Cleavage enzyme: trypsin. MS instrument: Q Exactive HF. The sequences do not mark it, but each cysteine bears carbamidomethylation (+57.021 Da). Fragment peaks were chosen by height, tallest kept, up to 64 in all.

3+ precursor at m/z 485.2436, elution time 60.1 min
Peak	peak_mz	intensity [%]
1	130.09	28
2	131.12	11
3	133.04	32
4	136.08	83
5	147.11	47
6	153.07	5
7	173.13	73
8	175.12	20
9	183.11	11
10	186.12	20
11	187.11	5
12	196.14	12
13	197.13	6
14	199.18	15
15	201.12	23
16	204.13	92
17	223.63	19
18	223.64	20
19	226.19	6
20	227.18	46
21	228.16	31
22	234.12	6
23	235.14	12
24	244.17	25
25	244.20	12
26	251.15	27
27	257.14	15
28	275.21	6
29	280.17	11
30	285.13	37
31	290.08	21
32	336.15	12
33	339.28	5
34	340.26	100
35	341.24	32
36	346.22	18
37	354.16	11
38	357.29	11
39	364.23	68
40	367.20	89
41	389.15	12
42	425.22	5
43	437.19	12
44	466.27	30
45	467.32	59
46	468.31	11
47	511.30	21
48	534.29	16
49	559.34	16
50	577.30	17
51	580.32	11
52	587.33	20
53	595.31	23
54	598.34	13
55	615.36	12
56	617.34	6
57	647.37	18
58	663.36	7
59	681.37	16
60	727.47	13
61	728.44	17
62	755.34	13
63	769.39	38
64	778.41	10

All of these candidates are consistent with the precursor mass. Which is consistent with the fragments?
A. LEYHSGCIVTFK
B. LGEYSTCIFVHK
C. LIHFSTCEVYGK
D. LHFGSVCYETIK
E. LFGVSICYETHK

Answer: C

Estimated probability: 0.99
Fragment ions: y1-NH3 = 130.09 | imm C(cam) = 133.04 | imm Y = 136.08 | y1 = 147.11 | y2-H2O = 186.12 | y2-NH3 = 187.11 | a2 = 199.18 | y2 = 204.13 | b2 = 227.18 | int(IH) = 251.15 | int(HF-CO) = 257.14 | int(HF) = 285.13 | int(CE) = 290.08 | b3-H2O = 346.22 | b3 = 364.23 | y3 = 367.20 | int(CEV) = 389.15 | y4 = 466.27 | b4 = 511.30 | y5-H2O = 577.30 | b5-H2O = 580.32 | y5 = 595.31 | b5 = 598.34 | b6-H2O = 681.37 | y6 = 755.34